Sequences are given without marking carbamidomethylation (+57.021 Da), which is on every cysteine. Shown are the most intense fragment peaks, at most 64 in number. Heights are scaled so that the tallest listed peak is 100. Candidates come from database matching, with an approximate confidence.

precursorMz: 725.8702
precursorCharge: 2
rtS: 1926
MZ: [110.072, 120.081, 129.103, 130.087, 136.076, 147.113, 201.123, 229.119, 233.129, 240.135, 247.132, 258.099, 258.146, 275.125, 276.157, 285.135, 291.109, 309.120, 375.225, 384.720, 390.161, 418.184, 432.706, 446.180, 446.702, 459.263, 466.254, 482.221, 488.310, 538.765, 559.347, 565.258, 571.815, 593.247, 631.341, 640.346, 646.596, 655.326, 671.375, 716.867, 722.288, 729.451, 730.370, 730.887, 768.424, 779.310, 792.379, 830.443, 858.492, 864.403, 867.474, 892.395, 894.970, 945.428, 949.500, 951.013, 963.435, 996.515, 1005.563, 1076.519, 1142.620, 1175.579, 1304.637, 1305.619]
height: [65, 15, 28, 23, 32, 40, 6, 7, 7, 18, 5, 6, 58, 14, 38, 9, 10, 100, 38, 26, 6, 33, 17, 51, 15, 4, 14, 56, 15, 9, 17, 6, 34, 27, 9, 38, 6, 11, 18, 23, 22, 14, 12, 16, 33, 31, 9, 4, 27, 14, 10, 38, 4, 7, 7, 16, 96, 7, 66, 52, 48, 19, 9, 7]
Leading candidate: [+42.0106]-EHHFEGIALVEK
Estimated probability: 0.99
Runners-up: none in contention
Formula: C66H99N17O20
Explained peaks: 147.113 -> y1, 276.157 -> y2, 375.225 -> y3, 488.310 -> y4, 559.347 -> y5, 729.451 -> y7, 858.492 -> y8, 1005.563 -> y9, 1142.620 -> y10, 571.815 -> y10 2+, 640.346 -> y11 2+, 309.120 -> b2, 446.180 -> b3, 593.247 -> b4, 722.288 -> b5, 779.310 -> b6, 390.161 -> b6 2+, 892.395 -> b7, 446.702 -> b7 2+, 963.435 -> b8, 482.221 -> b8 2+, 1076.519 -> b9, 538.765 -> b9 2+, 1175.579 -> b10, 1304.637 -> b11, 129.103 -> y1-H2O, 130.087 -> y1-NH3, 258.146 -> y2-H2O, 631.341 -> y11-H2O 2+, 291.109 -> b2-H2O, 945.428 -> b8-H2O, 418.184 -> a3, 864.403 -> a7, 716.867 -> parent-H2O 2+, 201.123 -> internal VE-CO, 229.119 -> internal VE, 247.132 -> internal HH-CO, 275.125 -> internal HH, 285.135 -> internal HF, 110.072 -> imm H, 120.081 -> imm F

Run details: The analysed material came from Homo sapiens. The sample was digested using trypsin. Fragmented using HCD.